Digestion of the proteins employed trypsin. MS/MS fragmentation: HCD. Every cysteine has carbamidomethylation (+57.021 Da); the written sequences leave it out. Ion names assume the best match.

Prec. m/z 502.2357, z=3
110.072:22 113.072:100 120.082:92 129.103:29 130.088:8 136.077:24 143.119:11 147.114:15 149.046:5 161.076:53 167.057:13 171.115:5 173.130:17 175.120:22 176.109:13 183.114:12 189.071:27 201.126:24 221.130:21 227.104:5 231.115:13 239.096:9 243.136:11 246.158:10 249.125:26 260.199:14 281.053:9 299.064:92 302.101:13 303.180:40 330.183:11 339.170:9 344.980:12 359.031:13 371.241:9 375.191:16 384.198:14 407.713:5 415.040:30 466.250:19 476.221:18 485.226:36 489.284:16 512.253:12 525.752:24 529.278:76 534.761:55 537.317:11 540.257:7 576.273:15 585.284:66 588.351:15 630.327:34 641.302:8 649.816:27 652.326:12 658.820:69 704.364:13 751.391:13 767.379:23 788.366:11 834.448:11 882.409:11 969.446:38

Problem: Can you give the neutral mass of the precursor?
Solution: Applying (m/z − 1.00728) × 3 yields 1503.685 Da.

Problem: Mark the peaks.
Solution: 175.120 y1+ +R; 303.180 y2+ +Q; 529.278 y4+ +PE; 630.327 y5+ +T; 767.379 y6+ +H; 384.198 y6++; 882.409 y7+ +D; 969.446 y8+ +S; 485.226 y8++; 534.761 y9++ +V; 585.284 y10++ +T; 658.820 y11++ +F; 189.071 b2+ +GM; 512.253 y4-NH3+; 375.191 y6-H2O++; 476.221 y8-H2O++; 525.752 y9-H2O++; 649.816 y11-H2O++; 161.076 a2+; 173.130 int. TV-CO; 183.114 int. TV-H2O; 201.126 int. TV; 221.130 int. FT-CO; 227.104 int. PE; 231.115 int. FT-H2O; 249.125 int. FT; 110.072 imm(H); 120.082 imm(F)

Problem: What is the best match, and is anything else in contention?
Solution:
  GMFTVSDHTPEQR - firm

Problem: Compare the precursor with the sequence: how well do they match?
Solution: Calculated m/z 502.2332 implies an error of +5.1 ppm.

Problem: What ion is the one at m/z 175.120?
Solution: m/z 175.120, ion y1+, the last residue (R), charge 1+.

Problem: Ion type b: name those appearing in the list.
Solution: b2.

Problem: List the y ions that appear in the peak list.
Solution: y1, y2, y4, y5, y6, y7, y8, y9, y10 and y11.